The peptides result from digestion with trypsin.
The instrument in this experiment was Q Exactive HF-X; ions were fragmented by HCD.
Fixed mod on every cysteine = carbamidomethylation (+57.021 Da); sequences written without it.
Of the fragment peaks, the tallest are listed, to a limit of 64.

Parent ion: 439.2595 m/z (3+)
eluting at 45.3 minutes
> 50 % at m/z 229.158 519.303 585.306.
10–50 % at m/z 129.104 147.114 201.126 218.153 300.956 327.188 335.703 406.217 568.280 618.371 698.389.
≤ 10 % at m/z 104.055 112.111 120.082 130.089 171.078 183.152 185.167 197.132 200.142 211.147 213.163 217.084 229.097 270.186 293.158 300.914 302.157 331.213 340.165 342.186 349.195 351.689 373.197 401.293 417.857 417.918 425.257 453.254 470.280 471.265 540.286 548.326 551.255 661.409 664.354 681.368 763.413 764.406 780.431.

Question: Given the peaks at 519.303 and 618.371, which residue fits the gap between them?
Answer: Between the peaks lies a gap of 99.068, matching valine (V), for which the residue mass is 99.068.

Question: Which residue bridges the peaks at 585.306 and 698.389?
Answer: Delta = 113.083; match: leucine or isoleucine (L/I) (residue mass 113.084).

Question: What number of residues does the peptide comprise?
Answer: Its length is 12 residues.

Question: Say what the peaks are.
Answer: y1 +K 147.114, y2 +A 218.153, y3 +M 349.195, y4 +G 406.217, y5 +L 519.303, y6 +V 618.371, b4 471.265, b5 +N 585.306, b5^2+ 293.158, b6 +I 698.389, y1-H2O 129.104, y1-NH3 130.089, y2-H2O 200.142, b4-H2O 453.254, b5-NH3 568.280, b6-NH3 681.368, b7-NH3 780.431, a2 201.126, int. IV-CO 185.167, int. IV 213.163, int. NN 229.097, int. VLG 270.186, int. LGM 302.157, int. LGMA 373.197, int. LKNN 470.280, M immonium 104.055

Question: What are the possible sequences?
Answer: {"DLKNNIVLGMAK": "confident, 99%"}

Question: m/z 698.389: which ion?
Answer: At m/z 698.389: b6, corresponding to the first 6 residues (DLKNNI), charge 1+.

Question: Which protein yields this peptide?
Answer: Peptide ABC transporter substrate-binding protein (MX635_07645, A0AAW8R9B1, Carnobacterium divergens), residues 83 to 94 (other genes whose proteins hold it: 1).

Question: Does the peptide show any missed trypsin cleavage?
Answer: The number of missed sites is 1: after K3.

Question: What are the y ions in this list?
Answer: y1, y2, y3, y4, y5 and y6.